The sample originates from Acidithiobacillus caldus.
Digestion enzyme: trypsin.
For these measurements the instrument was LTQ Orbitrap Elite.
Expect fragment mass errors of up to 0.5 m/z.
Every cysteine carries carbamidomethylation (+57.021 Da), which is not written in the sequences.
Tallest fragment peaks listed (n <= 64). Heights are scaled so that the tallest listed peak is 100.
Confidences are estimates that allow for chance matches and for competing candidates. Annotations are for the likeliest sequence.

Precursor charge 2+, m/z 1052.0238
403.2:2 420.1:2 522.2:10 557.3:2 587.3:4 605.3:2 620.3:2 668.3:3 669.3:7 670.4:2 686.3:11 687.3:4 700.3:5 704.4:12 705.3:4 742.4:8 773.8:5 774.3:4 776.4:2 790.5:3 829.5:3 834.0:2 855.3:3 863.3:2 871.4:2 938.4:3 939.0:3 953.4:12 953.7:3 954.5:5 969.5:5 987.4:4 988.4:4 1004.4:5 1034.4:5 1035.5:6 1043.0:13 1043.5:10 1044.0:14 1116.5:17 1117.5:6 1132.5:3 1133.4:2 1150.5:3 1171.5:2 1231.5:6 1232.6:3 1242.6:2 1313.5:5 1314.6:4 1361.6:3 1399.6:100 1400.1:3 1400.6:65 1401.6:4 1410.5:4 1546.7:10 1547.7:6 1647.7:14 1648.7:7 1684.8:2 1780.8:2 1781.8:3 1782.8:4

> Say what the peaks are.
{"403.2": "y4", "742.4": "y7", "953.4": "y9", "1116.5": "y10", "1231.5": "y11", "1399.6": "y13", "700.3": "y13(2+)", "1546.7": "y14", "773.8": "y14(2+)", "1647.7": "y15", "938.4": "y17(2+)", "557.3": "b5", "704.4": "b6", "987.4": "b9", "1150.5": "b10", "1361.6": "b12", "686.3": "b6-H2O", "855.3": "b8-NH3", "969.5": "b9-H2O", "1132.5": "b10-H2O", "1043.0": "precursor-H2O(2+)", "1044.0": "precursor-NH3(2+)", "705.3": "b6 iso1", "1117.5": "y10 iso1", "1232.6": "y11 iso1", "1547.7": "y14 iso1", "1648.7": "y15 iso1"}

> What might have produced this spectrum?
QVEVTFPADYPNPELAGQK
Confidence in the match: 99%

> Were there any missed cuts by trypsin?
There are none.

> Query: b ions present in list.
b5, b6, b9, b10 and b12.